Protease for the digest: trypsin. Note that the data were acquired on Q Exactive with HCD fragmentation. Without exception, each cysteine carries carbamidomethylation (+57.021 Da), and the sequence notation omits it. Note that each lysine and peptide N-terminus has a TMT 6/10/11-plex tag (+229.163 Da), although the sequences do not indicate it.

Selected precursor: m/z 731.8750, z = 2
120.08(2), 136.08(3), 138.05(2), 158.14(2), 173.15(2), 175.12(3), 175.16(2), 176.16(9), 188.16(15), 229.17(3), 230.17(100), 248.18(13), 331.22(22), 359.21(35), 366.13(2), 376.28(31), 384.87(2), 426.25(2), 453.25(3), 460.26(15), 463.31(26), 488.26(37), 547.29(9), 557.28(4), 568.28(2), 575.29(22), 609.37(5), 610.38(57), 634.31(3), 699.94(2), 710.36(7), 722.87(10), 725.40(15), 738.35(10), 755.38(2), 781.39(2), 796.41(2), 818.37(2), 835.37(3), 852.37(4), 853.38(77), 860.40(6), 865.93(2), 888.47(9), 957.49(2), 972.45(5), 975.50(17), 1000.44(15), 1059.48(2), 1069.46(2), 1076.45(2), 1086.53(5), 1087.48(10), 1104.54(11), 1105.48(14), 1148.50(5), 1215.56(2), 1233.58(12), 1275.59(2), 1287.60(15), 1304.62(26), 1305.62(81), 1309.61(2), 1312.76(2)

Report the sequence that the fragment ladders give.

For the precursor at m/z 731.8750 in charge state 2+, the neutral mass is 1461.735 Da.

y series, read from the C-terminus, starting from water plus a proton (19.018):
y1 376.28: +357.26 = K(+229.16)
y2 463.31: +87.03 = S
y3 610.38: +147.07 = F
y4 725.40: +115.02 = D
y5 888.47: +163.07 = Y
y6 975.50: +87.03 = S
y7 1104.54: +129.04 = E
Final y -> MH+: 358.20 = E with the terminal +229.16

b ions read from the N-terminal end; the starting point is a proton (1.007):
b1 359.21: +358.20 = E with the terminal +229.16
b2 488.26: +129.05 = E
b3 575.29: +87.03 = S
b4 738.35: +163.06 = Y
b5 853.38: +115.03 = D
b6 1000.44: +147.06 = F
b7 1087.48: +87.04 = S
Remainder from the last b ion to MH+ minus water: 357.25 = K(+229.16)

The peptide assignment is EESYDFSK, for which the calculated mass is 1461.739 Da.

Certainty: 99%
Explained peaks: 376.28 (y1 +K), 463.31 (y2 +S), 610.38 (y3 +F), 725.40 (y4 +D), 888.47 (y5 +Y), 975.50 (y6 +S), 1104.54 (y7 +E), 359.21 (b1 +E), 488.26 (b2 +E), 575.29 (b3 +S), 738.35 (b4 +Y), 853.38 (b5 +D), 1000.44 (b6 +F), 1087.48 (b7 +S), 957.49 (y6-H2O), 1086.53 (y7-H2O), 557.28 (b3-H2O), 835.37 (b5-H2O), 1069.46 (b7-H2O), 331.22 (a1), 460.26 (a2), 547.29 (a3), 710.36 (a4), 972.45 (a6), 1059.48 (a7), 722.87 (precursor-H2O²⁺), 366.13 (internal SYD), 120.08 (imm(F)), 136.08 (imm(Y)), 230.17 (whole tag)